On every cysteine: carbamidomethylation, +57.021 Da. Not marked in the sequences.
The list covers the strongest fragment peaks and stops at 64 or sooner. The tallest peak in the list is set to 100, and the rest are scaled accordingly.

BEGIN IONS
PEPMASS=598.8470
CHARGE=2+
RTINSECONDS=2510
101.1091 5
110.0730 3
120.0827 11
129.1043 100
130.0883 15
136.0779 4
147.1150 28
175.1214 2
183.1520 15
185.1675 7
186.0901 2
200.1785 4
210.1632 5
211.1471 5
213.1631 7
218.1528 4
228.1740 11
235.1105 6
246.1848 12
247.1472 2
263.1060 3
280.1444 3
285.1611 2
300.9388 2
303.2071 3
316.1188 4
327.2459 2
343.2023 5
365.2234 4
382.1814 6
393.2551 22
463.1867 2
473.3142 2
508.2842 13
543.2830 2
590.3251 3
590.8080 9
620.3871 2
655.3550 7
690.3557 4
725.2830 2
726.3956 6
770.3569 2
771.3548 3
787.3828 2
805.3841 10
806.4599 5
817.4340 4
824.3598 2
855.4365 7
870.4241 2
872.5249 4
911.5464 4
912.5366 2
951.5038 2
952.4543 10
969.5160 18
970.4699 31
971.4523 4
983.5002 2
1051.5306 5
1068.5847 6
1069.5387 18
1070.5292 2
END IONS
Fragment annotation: 147.1150 [y1 +K]; 246.1848 [y2 +V]; 303.2071 [y3 +G]; 473.3142 [y5 +GL]; 620.3871 [y6 +F]; 806.4599 [y8 +GE]; 969.5160 [y9 +Y]; 1068.5847 [y10 +V]; 228.1740 [b2 +KV]; 951.5038 [b9]; 129.1043 [y1-H2O]; 130.0883 [y1-NH3]; 210.1632 [b2-H2O]; 211.1471 [b2-NH3]; 101.1091 [a1]; 200.1785 [a2]; 590.3251 [precursor-NH3 2+]; 120.0827 [imm. F]; 136.0779 [imm. Y]
Likeliest peptide: KVYGEFGLGVK (99%)
Modified residues: none | Chemical formula: C57H89N13O15 | Calculated monoisotopic mass: 1195.6601 Da | Bond coverage: 8 of 10 | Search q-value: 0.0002 | Observed mass: 1195.679 Da

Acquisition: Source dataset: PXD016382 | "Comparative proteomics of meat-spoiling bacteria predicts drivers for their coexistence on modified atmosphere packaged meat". The sample: material: bacterial cells; medium: meat simulation medium; time: exponential growth phase. Proteolysis was carried out with trypsin. Acquired on Q Exactive HF-X with HCD.